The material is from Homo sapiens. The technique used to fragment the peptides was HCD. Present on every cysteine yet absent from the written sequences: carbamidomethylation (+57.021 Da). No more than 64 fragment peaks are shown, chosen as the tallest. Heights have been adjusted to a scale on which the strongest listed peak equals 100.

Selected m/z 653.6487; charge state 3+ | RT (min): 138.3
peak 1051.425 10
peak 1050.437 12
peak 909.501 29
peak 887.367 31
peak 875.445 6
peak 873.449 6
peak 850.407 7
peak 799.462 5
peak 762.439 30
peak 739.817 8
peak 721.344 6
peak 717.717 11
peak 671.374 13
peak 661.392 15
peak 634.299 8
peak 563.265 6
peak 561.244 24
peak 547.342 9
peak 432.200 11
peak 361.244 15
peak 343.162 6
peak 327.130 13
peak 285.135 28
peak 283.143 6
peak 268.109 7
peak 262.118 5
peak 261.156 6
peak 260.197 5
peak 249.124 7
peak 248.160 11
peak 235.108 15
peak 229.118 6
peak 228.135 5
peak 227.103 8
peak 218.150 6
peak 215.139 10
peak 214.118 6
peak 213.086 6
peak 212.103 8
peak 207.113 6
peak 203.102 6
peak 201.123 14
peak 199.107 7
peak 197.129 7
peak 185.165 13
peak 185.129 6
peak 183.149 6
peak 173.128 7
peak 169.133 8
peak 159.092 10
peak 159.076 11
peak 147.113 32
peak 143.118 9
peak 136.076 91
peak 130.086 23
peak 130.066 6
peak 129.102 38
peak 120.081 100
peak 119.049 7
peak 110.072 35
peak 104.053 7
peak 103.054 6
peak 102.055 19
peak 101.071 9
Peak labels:
147.113	y1
248.160	y2
361.244	y3
547.342	y5
661.392	y6
762.439	y7
909.501	y8
285.135	b2
432.200	b3
561.244	b4
887.367	b7
1050.437	b8
129.102	y1-H2O
130.086	y1-NH3
197.129	int(LT-H2O)
199.107	int(EP-CO)
212.103	int(PN)
215.139	int(LT)
227.103	int(EP)
249.124	int(FT)
327.130	int(PND)
102.055	immonium E
110.072	immonium H
120.081	immonium F
136.076	immonium Y
Plausible peptides:
1. FHFEPNDYFTNSVLTK 99%
PTMs: none
Elemental formula: C92H127N21O27
Calculated mass: 1957.9210 Da
Precursor error: +1.7 ppm
Explained intensity: 67%
Bond coverage: 11 of 15
Source protein: Nucleosome assembly protein 1-like 4 (NAP1L4, Q99733)
Location: 208-223
Species: Homo sapiens